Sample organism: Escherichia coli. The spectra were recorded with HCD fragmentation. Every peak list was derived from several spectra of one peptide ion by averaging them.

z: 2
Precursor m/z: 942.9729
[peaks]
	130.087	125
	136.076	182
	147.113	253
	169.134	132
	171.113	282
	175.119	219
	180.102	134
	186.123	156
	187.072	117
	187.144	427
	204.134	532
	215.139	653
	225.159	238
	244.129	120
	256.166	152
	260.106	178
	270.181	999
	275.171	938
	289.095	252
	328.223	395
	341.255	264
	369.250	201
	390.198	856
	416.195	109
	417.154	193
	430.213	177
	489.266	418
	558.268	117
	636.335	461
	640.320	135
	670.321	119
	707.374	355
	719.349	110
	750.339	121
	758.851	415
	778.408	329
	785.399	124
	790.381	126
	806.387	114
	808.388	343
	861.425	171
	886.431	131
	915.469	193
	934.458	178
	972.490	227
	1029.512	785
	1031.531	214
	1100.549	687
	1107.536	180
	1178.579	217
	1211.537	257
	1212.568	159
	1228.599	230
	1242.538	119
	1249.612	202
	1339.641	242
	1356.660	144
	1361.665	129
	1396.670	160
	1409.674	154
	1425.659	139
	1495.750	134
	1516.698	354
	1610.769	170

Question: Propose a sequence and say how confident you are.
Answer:
- IGVVC(cam)QQAGGHAAFVDAGK, probability 99%

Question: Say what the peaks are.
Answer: 147.113 is y1 +K, 204.134 is y2 +G, 275.171 is y3 +A, 390.198 is y4 +D, 489.266 is y5 +V, 636.335 is y6 +F, 707.374 is y7 +A, 778.408 is y8 +A, 915.469 is y9 +H, 972.490 is y10 +G, 1029.512 is y11 +G, 1100.549 is y12 +A, 1228.599 is y13 +Q, 1356.660 is y14 +Q, 1516.698 is y15 +C(cam), 758.851 is y15^2, 808.388 is y16^2 +V, 886.431 is y18^2 +GV, 171.113 is b2 +IG, 270.181 is b3 +V, 369.250 is b4 +V, 785.399 is b7 +C(cam)QQ, 1107.536 is b11, 1178.579 is b12 +A, 1249.612 is b13 +A, 1396.670 is b14 +F, 1495.750 is b15 +V, 1610.769 is b16 +D, 130.087 is y1-17, 186.123 is y2-18, 1339.641 is y14-17, 670.321 is y14-17^2, 750.339 is y15-17^2, 341.255 is a4, 934.458 is parent-17^2, 187.072 is int(DA), 256.166 is int(GVV), 260.106 is int(VC(cam)), 289.095 is int(C(cam)Q), 416.195 is int(GVVC(cam)), 417.154 is int(C(cam)QQ)